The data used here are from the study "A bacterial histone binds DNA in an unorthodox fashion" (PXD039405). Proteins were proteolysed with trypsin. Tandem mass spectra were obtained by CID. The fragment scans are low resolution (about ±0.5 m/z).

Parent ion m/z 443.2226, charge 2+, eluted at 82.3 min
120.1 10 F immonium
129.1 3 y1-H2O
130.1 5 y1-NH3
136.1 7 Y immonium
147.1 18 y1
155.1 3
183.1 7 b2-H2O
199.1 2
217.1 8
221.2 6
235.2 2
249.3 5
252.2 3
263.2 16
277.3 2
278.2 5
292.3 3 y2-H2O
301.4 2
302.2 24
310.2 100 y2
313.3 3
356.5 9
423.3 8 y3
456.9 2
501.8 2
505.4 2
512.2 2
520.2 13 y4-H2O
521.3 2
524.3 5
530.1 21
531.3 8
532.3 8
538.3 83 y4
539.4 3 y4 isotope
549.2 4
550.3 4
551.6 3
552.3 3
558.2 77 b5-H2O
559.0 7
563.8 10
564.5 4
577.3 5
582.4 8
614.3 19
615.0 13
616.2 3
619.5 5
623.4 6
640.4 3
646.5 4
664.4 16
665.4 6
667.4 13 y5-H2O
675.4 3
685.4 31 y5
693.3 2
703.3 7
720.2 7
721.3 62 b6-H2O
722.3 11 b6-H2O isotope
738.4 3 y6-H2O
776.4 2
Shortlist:
* EAFDLYK (prob. 0.98)
Error: +3.0 ppm
Backbone bonds with an ion: 5 of 6
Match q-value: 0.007
Observed mass: 884.431 Da
Residues the ladder does not order: E1-A2